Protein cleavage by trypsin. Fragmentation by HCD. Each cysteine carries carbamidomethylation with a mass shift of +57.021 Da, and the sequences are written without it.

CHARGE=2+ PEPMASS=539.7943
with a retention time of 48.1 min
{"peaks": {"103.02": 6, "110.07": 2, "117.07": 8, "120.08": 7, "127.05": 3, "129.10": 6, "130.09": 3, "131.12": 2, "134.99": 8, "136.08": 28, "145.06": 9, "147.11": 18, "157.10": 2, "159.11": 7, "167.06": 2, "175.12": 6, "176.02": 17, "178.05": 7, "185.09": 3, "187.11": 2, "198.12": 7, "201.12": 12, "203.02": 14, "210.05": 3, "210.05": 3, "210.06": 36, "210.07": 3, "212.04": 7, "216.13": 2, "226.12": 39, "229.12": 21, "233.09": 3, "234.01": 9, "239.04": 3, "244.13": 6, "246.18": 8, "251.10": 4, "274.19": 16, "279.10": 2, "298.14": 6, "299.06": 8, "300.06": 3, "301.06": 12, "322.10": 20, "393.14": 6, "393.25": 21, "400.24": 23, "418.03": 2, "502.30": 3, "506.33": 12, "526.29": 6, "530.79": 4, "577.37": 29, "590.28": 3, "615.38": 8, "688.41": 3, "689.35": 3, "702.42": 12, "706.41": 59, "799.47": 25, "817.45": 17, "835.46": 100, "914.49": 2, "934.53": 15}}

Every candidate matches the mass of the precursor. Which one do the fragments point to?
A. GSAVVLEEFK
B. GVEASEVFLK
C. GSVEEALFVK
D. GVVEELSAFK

Candidate C: GSVEEALFVK.

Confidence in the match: very strong, 99%
Annotated peaks: 147.11 y1; 246.18 y2; 393.25 y3; 506.33 y4; 577.37 y5; 706.41 y6; 835.46 y7; 934.53 y8; 145.06 b2; 244.13 b3; 129.10 y1-18; 130.09 y1-17; 688.41 y6-18; 817.45 y7-18; 127.05 b2-18; 226.12 b3-18; 117.07 a2; 216.13 a3; 530.79 precursor-18^2; 159.11 internal SV-28; 187.11 internal SV; 201.12 internal VE-28; 229.12 internal VE; 120.08 immonium F